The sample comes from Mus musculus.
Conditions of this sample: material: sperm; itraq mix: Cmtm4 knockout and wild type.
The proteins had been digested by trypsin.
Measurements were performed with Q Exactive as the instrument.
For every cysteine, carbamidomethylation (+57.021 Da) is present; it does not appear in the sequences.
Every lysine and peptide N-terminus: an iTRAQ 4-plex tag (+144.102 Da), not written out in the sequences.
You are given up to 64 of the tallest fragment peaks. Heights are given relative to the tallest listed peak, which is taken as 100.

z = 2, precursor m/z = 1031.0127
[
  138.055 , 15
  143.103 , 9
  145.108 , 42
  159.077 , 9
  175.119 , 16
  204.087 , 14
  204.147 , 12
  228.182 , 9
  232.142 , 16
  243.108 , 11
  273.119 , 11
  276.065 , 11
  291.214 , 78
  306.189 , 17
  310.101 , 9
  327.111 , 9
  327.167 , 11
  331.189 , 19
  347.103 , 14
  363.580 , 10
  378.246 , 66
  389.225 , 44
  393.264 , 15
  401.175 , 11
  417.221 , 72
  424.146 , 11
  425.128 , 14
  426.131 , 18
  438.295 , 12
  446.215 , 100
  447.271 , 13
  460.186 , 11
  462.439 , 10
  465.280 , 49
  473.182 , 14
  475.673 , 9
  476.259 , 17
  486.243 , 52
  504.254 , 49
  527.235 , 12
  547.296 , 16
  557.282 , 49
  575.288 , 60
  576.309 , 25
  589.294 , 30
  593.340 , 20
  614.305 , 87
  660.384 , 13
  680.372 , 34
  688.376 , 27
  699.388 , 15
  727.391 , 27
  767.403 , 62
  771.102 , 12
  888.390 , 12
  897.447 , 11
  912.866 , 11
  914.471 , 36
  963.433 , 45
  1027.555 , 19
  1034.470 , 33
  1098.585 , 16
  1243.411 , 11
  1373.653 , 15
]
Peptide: SGQSALCDALFSSQSSK
Certainty: 99%
PTMs: only the fixed ones
Formula: C80[13C]6H141N23[15N]2O31S
Precursor mass error: +1.0 ppm
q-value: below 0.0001
Protein: E3 SUMO-protein ligase RanBP2 (Ranbp2, Q9ERU9)
Residues: 380-396
Observed mass: 2060.011 Da
Order not fixed by the main ion series: G2-Q3, C7-D8
Fragment matches: 145.108: whole tag, 159.077: internal-SA, 204.147: a1+, 232.142: b1+, 273.119: internal-GQS, 276.065: internal-CD, 291.214: y1+, 347.103: internal-CDA, 378.246: y2+, 389.225: a3+, 417.221: b3+, 447.271: y3-H2O+, 460.186: internal-ALCD, 465.280: y3+, 476.259: a4+, 486.243: b4-H2O+, 504.254: b4+, 547.296: a5+, 557.282: b5-H2O+, 575.288: b5+, 576.309: y4-NH3+, 593.340: y4+, 660.384: a6+, 680.372: y5+, 688.376: b6+, 767.403: y6+, 897.447: y7-NH3+, 914.471: y7+, 963.433: b8+, 1027.555: y8+, 1034.470: b9+, 1098.585: y9+, 1373.653: y11+